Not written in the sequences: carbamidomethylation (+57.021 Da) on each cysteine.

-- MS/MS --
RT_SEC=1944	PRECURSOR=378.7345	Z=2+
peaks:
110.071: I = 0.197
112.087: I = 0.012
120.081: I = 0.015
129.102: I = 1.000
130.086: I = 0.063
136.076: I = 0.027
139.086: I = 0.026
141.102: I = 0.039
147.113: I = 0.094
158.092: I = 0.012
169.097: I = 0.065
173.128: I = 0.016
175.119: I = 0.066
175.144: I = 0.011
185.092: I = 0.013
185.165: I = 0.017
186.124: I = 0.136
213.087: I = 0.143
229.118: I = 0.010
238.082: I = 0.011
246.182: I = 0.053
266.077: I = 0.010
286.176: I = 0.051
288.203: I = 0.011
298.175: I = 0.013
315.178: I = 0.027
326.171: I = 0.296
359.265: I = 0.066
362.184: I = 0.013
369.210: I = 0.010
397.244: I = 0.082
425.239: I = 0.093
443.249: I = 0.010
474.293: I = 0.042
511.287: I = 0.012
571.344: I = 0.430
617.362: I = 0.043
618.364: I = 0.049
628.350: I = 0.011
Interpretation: GKPDLVK - firm, 99%
PTMs: none | Chemical formula: C34H61N9O10 | Matched intensity: 73% | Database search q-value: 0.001 | From protein: Thioredoxin (trxA, A0A857DJF5) | Order taken from the database: G1-K2
What each peak is: 129.102 y1-H2O; 130.086 y1-NH3; 147.113 y1; 169.097 b2-NH3; 186.124 b2; 246.182 y2; 286.176 y5++; 326.171 PDL internal; 359.265 y3; 425.239 PDLV internal; 474.293 y4; 511.287 b5; 571.344 y5

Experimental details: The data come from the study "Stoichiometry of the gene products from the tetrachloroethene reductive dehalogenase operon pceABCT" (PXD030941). Taxon: Dehalobacter restrictus. Peptides were produced with trypsin as the protease. Instrument = Orbitrap Exploris 480; fragmentation = HCD.